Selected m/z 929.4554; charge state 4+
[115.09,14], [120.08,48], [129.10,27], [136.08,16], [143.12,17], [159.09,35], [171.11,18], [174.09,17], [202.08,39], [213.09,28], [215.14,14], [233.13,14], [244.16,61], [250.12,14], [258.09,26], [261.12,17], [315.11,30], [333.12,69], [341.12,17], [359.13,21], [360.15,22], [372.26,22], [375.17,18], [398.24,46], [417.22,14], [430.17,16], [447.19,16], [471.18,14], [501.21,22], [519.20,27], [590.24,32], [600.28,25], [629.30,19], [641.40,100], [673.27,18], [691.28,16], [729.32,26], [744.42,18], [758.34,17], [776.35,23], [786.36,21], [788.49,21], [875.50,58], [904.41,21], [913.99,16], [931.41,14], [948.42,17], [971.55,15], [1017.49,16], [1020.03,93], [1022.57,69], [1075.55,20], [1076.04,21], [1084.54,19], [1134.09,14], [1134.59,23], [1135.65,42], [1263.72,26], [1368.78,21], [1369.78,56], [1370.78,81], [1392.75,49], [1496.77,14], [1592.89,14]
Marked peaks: 244.16 [y2], 372.26 [y3], 641.40 [y6], 875.50 [y8], 1022.57 [y9], 1135.65 [y10], 1263.72 [y11], 1392.75 [y12], 1592.89 [y14], 913.99 [y16++], 1020.03 [y18++], 1084.54 [y19++], 1134.09 [y20++], 202.08 [b2], 333.12 [b3], 519.20 [b4], 590.24 [b5], 691.28 [b6], 948.42 [b9], 129.10 [y1-H2O], 744.42 [y13-H2O++], 1075.55 [y19-H2O++], 1076.04 [y19-NH3++], 315.11 [b3-H2O], 673.27 [b6-H2O], 786.36 [b7-H2O], 931.41 [b9-NH3], 174.09 [a2], 143.12 [int(LG-CO)], 171.11 [int(LG)], 213.09 [int(PD)], 215.14 [int(TL)], 258.09 [int(PC(cam))], 360.15 [int(PDF)], 398.24 [int(PTAK)], 430.17 [int(PC(cam)TA)], 447.19 [int(PDFS)], 501.21 [int(PC(cam)TAA)], 600.28 [int(PC(cam)TAAV)], 120.08 [Imm-F], 159.09 [Imm-W], 1134.59 [y20++ 13C]
Sequences that fit:
1. NSMWATLGSPC(cam)TAAVEPDFSSIEQLFSFPTAKPK (confidence 0.90)
Monoisotopic mass: 3713.7746 Da; Precursor error: +4.8 ppm; Matched intensity: 73%; Bonds covered: 19 of 33; From protein: Inverted formin-2 (Inf2, Q0GNC1); Observed mass: 3713.792 Da; Residues whose order the peaks leave open: N1-S2, L7-S9, P10-A14, P17-D18, F19-S20, S21-I22, S27-F28, P29-A31, P33-K34

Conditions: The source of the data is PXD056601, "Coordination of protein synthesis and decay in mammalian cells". Biological source: Mus musculus. enzyme=trypsin. Recorded with HCD fragmentation (instrument: Orbitrap Exploris 480).